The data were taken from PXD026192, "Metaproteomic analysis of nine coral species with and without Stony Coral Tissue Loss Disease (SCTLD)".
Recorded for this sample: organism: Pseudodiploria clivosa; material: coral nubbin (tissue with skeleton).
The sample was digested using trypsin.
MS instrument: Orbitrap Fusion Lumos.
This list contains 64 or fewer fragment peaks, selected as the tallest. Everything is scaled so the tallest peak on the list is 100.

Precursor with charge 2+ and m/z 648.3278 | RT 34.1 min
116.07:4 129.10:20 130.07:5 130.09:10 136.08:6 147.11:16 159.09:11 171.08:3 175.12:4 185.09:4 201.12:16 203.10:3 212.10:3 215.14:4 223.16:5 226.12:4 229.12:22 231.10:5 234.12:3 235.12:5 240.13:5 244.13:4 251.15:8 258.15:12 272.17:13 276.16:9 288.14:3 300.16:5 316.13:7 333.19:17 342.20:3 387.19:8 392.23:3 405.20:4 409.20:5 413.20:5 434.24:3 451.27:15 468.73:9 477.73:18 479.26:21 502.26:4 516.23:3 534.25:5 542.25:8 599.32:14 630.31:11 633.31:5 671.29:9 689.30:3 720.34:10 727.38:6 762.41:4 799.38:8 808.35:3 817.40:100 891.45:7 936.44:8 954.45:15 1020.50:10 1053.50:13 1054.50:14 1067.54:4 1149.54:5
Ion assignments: 129.10 -> y1-H2O | 130.09 -> y1-NH3 | 147.11 -> y1 | 185.09 -> internal-PS | 201.12 -> a2 | 223.16 -> internal-LH-CO | 229.12 -> b2 | 235.12 -> internal-HP | 251.15 -> internal-LH | 258.15 -> y2-H2O | 276.16 -> y2 | 342.20 -> b3 | 387.19 -> y3-H2O | 405.20 -> y3 | 409.20 -> y7 2+ | 413.20 -> internal-PSVE | 451.27 -> a4 | 468.73 -> y8-H2O 2+ | 477.73 -> y8 2+ | 479.26 -> b4 | 516.23 -> y4-H2O | 542.25 -> internal-PSVEE | 633.31 -> y5 | 671.29 -> internal-PSVEEE | 720.34 -> y6 | 762.41 -> b7 | 799.38 -> y7-H2O | 817.40 -> y7 | 891.45 -> b8 | 936.44 -> y8-H2O | 954.45 -> y8 | 1020.50 -> b9 | 1067.54 -> y9 | 1149.54 -> b10
Potential peptides: {"DLLHPSVEEEK": "98%"}
Formula: C56H90N14O21
Theoretical neutral mass: 1294.6405 Da
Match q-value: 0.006
Measured neutral mass: 1294.641 Da